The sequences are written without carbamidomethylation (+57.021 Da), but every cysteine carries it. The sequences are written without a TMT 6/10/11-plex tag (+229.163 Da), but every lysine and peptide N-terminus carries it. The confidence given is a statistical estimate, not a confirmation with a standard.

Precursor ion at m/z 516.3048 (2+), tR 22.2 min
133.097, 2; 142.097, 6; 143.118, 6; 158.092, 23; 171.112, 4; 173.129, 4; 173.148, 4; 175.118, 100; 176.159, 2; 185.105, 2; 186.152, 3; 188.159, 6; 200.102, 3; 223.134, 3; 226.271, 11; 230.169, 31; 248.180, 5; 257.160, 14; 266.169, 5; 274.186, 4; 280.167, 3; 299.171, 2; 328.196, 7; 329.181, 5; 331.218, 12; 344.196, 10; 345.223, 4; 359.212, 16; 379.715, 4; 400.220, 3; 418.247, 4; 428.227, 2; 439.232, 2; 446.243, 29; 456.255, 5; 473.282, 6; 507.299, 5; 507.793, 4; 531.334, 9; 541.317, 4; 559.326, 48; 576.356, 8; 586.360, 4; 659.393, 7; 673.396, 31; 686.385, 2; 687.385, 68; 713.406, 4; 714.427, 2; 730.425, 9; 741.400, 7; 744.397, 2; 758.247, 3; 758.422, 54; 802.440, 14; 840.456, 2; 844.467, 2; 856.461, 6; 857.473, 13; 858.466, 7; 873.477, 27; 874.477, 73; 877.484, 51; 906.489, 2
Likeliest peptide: ESIQAVR (0.99)
PTMs: only the fixed ones | Elemental formula: C41[13C]4H79N12[15N]O14 | Mass error: -2.3 ppm | Matched intensity: 64% | Species: Homo sapiens | Precursor neutral mass: 1030.595 Da | Order taken from the database: none
Identified fragments:
* 175.118 = y1
* 274.186 = y2
* 345.223 = y3
* 473.282 = y4
* 586.360 = y5
* 673.396 = y6
* 359.212 = b1
* 446.243 = b2
* 559.326 = b3
* 687.385 = b4
* 758.422 = b5
* 158.092 = y1-17
* 257.160 = y2-17
* 328.196 = y3-17
* 456.255 = y4-17
* 541.317 = b3-18
* 741.400 = b5-17
* 840.456 = b6-17
* 331.218 = a1
* 418.247 = a2
* 531.334 = a3
* 659.393 = a4
* 730.425 = a5
* 507.299 = prec-18^2
* 507.793 = prec-17^2
* 143.118 = int(AV-28)
* 171.112 = int(AV)
* 200.102 = int(QA)
* 299.171 = int(QAV)
* 329.181 = int(SIQ)
* 400.220 = int(SIQA)
* 230.169 = tag ion

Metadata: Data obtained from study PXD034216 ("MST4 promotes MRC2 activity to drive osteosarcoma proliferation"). The sample was obtained from Homo sapiens. Sample details: strain: SaOS-2; material: osteosarcoma cells; tmt mix: MST4 overexpression and empty vector control, three replicates each. Enzyme used for proteolysis: trypsin. Acquisition details: instrument Orbitrap Fusion, fragmentation HCD.